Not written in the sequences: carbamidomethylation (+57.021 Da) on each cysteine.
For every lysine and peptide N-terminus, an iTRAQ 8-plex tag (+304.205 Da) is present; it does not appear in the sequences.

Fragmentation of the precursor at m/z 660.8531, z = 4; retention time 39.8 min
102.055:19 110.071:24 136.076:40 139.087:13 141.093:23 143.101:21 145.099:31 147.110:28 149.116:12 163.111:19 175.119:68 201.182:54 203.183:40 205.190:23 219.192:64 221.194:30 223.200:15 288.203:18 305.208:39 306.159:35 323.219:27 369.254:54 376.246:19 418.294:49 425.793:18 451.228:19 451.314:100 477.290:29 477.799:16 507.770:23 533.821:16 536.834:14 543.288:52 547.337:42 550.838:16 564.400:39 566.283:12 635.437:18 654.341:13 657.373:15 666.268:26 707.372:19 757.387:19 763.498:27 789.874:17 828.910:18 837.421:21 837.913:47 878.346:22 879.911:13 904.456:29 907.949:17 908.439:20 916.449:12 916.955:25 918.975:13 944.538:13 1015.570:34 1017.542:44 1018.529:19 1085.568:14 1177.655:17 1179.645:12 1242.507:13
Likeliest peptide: HIDCALAYSNEAEVGAAIK
Est. probability: 90%
PTMs: only the fixed ones; Formula: C101[13C]14H186N30[15N]2O36S; Calculated monoisotopic mass: 2639.3839 Da; Error: -0.2 ppm; Backbone bonds with an ion: 8 of 18; Neutral mass: 2639.383 Da; Residues whose order the peaks leave open: H1-A5, Y8-E11, A12-V14, G15-A16
Peak labels: 102.055 = imm. E; 110.071 = imm. H; 136.076 = imm. Y; 451.228 = b5 2+; 451.314 = y1; 507.770 = b6 2+; 543.288 = b7 2+; 564.400 = y2; 635.437 = y3; 763.498 = y5; 789.874 = b11 2+; 1085.568 = b7

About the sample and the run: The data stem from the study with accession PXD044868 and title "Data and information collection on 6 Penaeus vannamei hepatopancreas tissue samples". Sample from Penaeus vannamei. The sample: material: hepatopancreas; treatment: white spot syndrome virus infection; time: 12 h post infection. Proteins were digested with trypsin. Instrument for these spectra: Q Exactive HF.